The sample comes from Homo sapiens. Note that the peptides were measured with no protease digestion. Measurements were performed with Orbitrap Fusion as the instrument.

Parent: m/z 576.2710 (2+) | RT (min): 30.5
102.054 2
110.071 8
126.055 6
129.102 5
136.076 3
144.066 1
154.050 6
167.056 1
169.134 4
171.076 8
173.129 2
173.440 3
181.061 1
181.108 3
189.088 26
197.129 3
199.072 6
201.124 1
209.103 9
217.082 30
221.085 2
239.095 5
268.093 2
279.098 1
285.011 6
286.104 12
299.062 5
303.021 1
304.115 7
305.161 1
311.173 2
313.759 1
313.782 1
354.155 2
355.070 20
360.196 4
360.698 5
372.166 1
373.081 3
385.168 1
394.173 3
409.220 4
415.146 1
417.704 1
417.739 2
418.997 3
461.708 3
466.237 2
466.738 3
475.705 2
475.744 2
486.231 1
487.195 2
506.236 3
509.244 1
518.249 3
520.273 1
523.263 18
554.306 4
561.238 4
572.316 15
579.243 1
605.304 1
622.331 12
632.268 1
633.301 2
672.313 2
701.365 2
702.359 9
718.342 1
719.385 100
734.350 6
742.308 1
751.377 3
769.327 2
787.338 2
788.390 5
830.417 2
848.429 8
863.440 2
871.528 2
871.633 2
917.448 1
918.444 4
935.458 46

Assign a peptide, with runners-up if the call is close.
SESEPVNSRF (99%)

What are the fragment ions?
y3 = 409.220, y4 = 523.263, y5 = 622.331, y6 = 719.385, y6^2 = 360.196, y7 = 848.429, y8 = 935.458, b2 = 217.082, b3 = 304.115, y2-NH3 = 305.161, y4-NH3 = 506.236, y5-NH3 = 605.304, y6-NH3 = 702.359, y7-H2O = 830.417, y8-H2O = 917.448, b2-H2O = 199.072, b3-H2O = 286.104, b4-H2O = 415.146, a2 = 189.088, int(PV-CO) = 169.134, int(PV) = 197.129, int(PVN) = 311.173, int(PVNSR) = 554.306, imm. E = 102.054